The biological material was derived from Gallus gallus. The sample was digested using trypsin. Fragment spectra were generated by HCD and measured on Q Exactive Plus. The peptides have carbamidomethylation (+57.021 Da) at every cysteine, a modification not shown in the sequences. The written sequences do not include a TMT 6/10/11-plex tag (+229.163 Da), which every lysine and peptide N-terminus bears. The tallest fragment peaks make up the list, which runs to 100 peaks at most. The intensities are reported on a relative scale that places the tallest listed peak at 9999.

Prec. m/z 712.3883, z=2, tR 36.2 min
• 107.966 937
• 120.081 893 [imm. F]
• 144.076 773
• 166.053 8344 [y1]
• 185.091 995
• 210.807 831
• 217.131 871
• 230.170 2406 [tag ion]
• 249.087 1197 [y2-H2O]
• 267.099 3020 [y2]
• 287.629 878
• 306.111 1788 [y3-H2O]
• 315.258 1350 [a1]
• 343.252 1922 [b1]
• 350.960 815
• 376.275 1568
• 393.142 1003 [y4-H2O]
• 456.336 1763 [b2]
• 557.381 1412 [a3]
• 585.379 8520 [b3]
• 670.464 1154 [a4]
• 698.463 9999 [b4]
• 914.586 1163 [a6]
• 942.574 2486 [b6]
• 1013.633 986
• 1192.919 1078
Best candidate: ILELPFASGTM(+15.99) (confidence 0.99)
Modifications: oxidation on M11 | Monoisotopic mass: 1422.7631 Da | Precursor mass error: -0.8 ppm | Matched intensity: 83% | Bonds covered: 7 of 10 | Observed mass: 1422.762 Da | Order not fixed by the main ion series: P5-F6, A7-G9